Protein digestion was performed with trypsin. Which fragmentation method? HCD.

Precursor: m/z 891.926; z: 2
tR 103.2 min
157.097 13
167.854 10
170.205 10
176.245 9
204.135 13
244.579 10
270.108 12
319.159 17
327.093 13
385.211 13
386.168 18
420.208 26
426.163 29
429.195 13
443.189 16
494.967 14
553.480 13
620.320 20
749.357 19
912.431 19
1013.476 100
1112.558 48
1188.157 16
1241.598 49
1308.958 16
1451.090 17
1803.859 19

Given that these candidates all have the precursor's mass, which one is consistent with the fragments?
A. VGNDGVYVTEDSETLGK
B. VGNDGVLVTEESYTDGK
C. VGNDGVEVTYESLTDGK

C, that is, VGNDGVEVTYESLTDGK. b and y ion matches: 6 for A, 7 for B and 12 for C.

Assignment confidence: 99%
Peaks accounted for:
* 157.097 = b2
* 204.135 = y2
* 319.159 = y3
* 385.211 = int(GVEV)
* 386.168 = b4
* 420.208 = y4
* 426.163 = b5-NH3
* 443.189 = b5
* 620.320 = y6
* 749.357 = y7
* 912.431 = y8
* 1013.476 = y9
* 1112.558 = y10
* 1241.598 = y11